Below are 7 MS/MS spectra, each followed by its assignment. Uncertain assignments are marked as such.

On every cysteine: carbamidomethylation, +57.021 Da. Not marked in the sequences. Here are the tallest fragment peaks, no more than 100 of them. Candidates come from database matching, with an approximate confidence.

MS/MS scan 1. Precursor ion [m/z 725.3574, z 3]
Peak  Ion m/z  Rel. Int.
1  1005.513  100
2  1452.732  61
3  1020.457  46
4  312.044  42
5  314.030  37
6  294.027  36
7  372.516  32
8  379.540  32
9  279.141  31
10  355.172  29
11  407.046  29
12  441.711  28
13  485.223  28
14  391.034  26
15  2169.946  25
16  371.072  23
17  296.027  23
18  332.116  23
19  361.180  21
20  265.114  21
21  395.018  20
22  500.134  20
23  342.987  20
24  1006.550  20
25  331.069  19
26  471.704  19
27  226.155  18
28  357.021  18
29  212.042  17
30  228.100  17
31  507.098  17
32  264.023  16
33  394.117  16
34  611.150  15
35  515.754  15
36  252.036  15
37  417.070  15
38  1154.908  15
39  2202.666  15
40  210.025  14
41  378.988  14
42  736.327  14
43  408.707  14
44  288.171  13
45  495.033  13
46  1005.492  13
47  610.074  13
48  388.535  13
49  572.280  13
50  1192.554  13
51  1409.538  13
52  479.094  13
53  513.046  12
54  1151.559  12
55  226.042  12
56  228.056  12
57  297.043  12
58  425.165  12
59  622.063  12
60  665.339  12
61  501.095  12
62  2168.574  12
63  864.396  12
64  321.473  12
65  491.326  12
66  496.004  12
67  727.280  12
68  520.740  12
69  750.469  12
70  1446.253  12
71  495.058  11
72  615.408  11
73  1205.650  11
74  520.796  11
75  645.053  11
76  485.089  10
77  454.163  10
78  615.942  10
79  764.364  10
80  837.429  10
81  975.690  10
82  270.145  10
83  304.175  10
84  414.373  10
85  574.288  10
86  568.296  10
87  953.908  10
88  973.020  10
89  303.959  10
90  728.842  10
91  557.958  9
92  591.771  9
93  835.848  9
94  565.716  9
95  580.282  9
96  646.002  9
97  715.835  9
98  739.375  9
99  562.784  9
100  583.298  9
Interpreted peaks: 665.34 y6; 837.43 y8; 1005.51 y10; 1205.65 y12; 441.71 b9 2+; 485.22 b10 2+; 736.33 b8-H2O; 864.40 b9-H2O; 1151.56 b12-H2O
Top candidate: SHANTVGSQSSIPAATNGVGYR [low, 60%] or something else [low, 40%]

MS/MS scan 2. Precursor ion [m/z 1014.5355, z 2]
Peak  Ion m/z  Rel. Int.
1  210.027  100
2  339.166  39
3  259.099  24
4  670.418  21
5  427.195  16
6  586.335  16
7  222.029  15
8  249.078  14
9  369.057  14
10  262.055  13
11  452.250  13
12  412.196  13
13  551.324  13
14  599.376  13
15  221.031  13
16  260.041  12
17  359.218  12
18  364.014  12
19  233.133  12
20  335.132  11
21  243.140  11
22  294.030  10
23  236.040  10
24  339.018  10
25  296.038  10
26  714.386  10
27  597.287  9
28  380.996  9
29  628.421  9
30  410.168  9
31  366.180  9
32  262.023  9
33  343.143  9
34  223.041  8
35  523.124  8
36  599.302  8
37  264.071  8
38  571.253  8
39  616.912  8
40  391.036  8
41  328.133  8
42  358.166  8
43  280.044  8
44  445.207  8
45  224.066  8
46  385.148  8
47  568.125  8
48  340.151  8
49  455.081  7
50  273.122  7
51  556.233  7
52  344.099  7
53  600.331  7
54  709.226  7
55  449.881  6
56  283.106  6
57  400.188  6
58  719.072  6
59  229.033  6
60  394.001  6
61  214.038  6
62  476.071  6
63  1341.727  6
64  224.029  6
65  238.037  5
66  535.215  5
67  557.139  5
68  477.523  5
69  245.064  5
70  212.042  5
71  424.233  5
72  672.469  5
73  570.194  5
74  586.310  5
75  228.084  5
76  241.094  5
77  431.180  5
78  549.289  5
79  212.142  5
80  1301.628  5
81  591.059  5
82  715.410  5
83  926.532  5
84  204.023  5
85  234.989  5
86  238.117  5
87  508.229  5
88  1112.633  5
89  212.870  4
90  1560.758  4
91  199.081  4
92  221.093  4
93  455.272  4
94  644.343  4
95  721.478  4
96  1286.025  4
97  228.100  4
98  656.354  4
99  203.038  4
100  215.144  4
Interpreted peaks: 599.38 y5; 670.42 y6; 1341.73 y12; 259.10 b3; 445.21 b5; 241.09 b3-H2O; 427.20 b5-H2O; 556.23 b6-H2O
Top candidate: NGSSVELSPSTWIAPELLK [fairly high, 90%]
Explained intensity: 11%; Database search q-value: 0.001; Source protein: eIF-2-alpha kinase GCN2 (GCN2, P15442); Taxon: Saccharomyces cerevisiae; Order not fixed by the main ion series: N1-S3, S4-V5, E6-L7, S8-I13, P15-K19

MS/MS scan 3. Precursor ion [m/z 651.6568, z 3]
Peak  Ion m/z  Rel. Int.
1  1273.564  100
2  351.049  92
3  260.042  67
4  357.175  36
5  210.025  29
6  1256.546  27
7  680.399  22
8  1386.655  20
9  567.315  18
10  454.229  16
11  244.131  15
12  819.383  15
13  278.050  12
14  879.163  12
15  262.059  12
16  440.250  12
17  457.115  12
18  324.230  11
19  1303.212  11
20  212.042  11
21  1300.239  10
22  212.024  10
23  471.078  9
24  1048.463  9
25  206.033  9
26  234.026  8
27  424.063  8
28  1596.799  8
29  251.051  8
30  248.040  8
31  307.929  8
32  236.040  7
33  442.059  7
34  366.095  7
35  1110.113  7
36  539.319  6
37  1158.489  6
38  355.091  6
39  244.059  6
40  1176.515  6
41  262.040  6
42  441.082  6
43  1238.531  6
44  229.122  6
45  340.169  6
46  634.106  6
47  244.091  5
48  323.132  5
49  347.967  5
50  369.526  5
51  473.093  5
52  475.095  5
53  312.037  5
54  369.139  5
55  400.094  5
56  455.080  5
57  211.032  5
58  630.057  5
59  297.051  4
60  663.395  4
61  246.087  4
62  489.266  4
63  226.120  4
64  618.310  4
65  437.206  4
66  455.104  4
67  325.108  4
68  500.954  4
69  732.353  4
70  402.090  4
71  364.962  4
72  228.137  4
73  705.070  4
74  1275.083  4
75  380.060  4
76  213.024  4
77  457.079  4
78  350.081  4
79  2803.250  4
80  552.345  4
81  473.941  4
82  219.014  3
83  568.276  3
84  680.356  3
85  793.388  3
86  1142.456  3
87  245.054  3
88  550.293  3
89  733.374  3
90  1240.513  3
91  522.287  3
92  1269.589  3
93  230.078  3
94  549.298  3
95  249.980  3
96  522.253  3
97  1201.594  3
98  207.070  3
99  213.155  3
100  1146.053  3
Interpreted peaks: 489.27 y4; 618.31 y5; 732.35 y6; 819.38 y7; 1048.46 y9; 1176.52 y10; 1273.56 y11; 1386.66 y12; 1596.80 y14; 229.12 b2; 357.18 b3; 454.23 b4; 567.32 b5; 680.40 b6; 1158.49 y10-H2O; 1256.55 y11-NH3; 437.21 b4-NH3; 549.30 b5-H2O; 550.29 b5-NH3; 539.32 a5; 324.23 internal-PIL
Top candidate: LDQPILPQNDSNEDNLK [high, 99%]
Explained intensity: 35%; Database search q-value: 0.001; Source protein: Galactose-1-phosphate uridylyltransferase (GAL7, P08431); Taxon: Saccharomyces cerevisiae; Order not fixed by the main ion series: L1-D2, N9-D10, D14-K17

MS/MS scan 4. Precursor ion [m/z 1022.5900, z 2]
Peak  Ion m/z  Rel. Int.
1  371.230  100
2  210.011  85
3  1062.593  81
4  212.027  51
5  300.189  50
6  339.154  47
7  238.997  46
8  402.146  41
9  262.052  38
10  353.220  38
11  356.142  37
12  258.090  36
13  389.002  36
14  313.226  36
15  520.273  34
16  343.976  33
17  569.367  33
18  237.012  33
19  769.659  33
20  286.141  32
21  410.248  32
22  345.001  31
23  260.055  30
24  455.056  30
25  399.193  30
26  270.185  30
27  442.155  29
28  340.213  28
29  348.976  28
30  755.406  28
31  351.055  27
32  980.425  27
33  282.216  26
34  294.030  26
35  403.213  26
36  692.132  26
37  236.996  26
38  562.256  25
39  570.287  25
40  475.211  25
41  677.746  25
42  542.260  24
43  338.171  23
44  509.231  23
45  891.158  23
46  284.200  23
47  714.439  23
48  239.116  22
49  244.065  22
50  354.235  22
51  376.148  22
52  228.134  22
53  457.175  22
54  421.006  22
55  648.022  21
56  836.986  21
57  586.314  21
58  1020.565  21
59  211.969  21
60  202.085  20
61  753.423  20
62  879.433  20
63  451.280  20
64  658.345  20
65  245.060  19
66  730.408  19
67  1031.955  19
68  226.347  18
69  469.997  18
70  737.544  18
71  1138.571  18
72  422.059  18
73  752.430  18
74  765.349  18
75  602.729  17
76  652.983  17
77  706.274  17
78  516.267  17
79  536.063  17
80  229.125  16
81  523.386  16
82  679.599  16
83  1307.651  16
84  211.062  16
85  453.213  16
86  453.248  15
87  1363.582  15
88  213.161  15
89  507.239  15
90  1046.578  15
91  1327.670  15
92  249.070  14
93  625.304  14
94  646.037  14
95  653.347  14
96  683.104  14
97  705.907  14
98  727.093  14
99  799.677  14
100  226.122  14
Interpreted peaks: 520.27 y4; 730.41 y6; 300.19 b3; 569.37 b6
Top candidate: VSLVAVPLAYSTLPIPEFK [low, 60%] or something else [low, 40%]

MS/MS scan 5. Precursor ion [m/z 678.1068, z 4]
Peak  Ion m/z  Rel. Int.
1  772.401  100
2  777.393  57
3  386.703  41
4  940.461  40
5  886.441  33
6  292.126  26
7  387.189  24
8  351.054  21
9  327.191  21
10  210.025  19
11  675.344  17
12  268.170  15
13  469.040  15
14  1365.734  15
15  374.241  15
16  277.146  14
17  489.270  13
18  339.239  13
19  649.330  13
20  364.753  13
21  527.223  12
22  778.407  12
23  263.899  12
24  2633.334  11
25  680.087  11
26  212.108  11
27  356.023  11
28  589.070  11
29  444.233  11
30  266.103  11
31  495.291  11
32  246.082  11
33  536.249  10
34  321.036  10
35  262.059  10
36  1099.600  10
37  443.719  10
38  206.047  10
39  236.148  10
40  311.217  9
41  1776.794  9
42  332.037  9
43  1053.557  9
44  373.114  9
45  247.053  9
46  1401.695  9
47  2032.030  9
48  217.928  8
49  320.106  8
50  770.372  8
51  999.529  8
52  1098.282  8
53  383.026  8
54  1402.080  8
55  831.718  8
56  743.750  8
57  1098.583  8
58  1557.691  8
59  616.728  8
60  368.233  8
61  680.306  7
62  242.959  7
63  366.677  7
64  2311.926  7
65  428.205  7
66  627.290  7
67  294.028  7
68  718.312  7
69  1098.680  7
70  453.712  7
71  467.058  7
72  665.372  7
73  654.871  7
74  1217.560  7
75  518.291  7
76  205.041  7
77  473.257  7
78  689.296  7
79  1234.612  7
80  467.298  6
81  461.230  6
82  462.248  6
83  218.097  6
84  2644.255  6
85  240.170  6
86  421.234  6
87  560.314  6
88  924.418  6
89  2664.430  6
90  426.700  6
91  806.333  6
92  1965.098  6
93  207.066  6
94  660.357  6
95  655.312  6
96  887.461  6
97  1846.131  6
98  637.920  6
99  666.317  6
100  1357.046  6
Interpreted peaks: 374.24 y3; 489.27 y4; 675.34 y5; 772.40 y6; 386.70 y6 2+; 886.44 y7; 443.72 y7 2+; 999.53 y8; 1098.58 y9; 654.87 y11 2+; 1365.73 y12; 536.25 b4; 649.33 b5; 777.39 b6; 940.46 b7; 1053.56 b8; 1401.70 b11; 527.22 internal-PWDQ
Top candidate: FPQYLQYLYQGPIVLNPWDQVK [high, 99%]
Explained intensity: 36%; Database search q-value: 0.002; Source protein: Alpha-S2-casein (CSN1S2, P02663); Taxon: Bos taurus; Order not fixed by the main ion series: F1-Y4, Y9-Q10, P12-I13, Q20-K22

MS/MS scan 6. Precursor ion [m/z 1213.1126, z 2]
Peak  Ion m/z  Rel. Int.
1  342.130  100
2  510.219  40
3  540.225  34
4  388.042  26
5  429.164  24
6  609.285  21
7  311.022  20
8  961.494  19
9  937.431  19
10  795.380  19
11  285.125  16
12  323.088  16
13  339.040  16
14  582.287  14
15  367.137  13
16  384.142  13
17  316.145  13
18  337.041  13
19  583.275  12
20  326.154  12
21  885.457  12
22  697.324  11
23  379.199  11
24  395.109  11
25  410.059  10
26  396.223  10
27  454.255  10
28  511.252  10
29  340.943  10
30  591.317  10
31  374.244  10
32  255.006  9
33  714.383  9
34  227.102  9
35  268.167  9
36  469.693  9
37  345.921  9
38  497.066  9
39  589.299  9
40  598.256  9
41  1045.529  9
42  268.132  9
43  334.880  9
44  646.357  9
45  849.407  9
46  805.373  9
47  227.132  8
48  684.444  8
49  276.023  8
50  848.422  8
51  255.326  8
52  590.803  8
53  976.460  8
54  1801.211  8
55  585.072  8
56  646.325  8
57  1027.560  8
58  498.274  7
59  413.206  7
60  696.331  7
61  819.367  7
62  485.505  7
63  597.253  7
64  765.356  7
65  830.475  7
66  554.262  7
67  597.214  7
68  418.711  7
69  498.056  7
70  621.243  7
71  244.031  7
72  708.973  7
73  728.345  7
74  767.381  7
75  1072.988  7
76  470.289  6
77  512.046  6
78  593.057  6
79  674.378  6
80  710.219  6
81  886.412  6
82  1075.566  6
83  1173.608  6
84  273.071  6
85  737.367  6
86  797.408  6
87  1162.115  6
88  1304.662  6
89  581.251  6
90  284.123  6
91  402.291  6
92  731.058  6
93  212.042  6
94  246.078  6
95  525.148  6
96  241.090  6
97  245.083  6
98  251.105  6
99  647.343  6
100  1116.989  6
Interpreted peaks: 848.42 y8; 961.49 y9; 413.21 b4; 696.33 b7; 795.38 b8; 510.22 b5-H2O; 976.46 b10-H2O
Top candidate: VSPEDPAVQAELDLIMAGIEAEK [low, 60%] or something else [low, 40%]

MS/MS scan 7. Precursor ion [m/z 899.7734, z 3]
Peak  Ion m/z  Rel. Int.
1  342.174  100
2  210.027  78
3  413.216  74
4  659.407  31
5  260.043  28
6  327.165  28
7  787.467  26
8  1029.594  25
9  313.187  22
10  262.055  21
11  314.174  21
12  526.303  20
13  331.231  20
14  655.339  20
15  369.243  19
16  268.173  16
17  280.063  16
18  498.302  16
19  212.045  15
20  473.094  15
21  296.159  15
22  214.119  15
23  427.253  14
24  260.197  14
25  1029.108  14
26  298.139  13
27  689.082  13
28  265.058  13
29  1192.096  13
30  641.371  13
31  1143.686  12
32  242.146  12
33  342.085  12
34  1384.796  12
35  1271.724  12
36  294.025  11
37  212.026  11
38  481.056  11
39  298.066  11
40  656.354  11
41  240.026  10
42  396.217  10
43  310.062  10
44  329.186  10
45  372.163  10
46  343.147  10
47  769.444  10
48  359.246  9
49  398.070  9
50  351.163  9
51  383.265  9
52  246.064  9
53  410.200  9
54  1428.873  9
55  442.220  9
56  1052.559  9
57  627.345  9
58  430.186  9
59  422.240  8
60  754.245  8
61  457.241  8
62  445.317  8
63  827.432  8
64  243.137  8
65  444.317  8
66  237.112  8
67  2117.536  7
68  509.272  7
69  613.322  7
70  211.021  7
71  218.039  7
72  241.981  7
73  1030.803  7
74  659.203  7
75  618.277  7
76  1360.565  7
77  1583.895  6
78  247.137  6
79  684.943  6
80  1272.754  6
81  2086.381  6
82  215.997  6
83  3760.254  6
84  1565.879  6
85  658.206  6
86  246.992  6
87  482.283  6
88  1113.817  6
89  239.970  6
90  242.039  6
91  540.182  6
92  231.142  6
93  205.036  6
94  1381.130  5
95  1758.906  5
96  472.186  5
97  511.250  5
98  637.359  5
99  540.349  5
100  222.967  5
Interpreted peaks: 260.20 y2; 396.22 y7 2+; 1192.10 y22 2+; 298.14 b3-NH3
Top candidate: INSAVNNAISNTQDDFTTSVDVMLK [low, 60%] or something else [low, 40%]

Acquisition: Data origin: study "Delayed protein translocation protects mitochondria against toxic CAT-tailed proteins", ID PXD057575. Taxonomy: Saccharomyces cerevisiae. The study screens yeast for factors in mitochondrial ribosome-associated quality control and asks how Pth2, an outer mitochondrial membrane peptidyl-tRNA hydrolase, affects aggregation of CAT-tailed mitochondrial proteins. Enzyme: trypsin. Instrument of acquisition: impact II. Fragment peaks have been charge-reduced to 1+ wherever their charge could be determined.